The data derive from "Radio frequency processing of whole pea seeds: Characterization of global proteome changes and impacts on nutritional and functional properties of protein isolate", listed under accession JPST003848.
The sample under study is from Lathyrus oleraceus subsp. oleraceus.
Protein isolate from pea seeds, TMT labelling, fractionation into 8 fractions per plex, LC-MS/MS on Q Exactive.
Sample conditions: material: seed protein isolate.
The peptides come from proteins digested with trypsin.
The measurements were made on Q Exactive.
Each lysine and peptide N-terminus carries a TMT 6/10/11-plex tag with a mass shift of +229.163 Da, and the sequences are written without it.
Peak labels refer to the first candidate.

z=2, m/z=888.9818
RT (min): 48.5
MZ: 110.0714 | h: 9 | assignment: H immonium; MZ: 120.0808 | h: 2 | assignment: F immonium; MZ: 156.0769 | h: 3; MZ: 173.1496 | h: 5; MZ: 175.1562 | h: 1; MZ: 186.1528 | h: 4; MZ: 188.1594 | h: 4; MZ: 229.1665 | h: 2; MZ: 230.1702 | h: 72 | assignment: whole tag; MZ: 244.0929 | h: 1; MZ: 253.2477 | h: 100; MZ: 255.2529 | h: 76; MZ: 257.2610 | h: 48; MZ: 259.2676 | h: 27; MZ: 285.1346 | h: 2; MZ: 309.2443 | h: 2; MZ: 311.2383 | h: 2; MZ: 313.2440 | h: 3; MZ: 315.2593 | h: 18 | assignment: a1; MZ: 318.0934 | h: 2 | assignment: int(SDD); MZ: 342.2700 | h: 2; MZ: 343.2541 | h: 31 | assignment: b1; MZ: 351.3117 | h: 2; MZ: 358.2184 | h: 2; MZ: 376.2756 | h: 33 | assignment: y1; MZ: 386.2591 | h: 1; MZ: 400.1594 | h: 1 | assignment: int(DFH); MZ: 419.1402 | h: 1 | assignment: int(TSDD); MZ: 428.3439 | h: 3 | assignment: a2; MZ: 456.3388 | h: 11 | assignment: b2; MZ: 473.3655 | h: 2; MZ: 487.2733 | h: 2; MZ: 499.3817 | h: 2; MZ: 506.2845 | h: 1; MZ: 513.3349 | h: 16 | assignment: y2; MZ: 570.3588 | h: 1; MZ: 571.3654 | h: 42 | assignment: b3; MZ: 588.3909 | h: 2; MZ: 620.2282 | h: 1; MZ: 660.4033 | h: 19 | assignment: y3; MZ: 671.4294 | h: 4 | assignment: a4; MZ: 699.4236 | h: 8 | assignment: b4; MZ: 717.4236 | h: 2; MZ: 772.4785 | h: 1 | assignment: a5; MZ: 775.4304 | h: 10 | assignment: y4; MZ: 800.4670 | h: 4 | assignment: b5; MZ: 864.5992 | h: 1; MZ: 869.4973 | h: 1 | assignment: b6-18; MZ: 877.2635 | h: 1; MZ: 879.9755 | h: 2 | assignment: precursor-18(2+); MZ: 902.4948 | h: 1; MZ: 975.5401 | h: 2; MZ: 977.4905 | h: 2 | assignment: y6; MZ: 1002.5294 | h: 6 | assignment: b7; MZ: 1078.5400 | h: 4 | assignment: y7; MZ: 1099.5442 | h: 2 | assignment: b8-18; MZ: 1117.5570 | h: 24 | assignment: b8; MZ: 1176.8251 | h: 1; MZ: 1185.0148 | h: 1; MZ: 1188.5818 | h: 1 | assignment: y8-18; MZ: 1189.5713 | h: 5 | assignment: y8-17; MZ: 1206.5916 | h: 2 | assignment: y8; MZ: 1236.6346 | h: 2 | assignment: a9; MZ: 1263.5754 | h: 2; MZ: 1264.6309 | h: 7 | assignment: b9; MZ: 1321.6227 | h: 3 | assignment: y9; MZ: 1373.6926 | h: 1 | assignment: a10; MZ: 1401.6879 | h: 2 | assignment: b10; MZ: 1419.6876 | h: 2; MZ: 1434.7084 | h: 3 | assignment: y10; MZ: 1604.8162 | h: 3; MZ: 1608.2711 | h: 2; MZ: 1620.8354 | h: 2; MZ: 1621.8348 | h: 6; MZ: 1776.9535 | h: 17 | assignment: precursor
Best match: LLDQTSDDFHK - 0.99
Modified residues: only the fixed ones
Formula: C73[13C]8H127N17[15N]2O25
Error: +1.7 ppm
Share of listed intensity explained: 54%
Bond coverage: 9 of 10
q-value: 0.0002
Protein's organism: Pisum sativum
Stretches of unproven order: S6-D7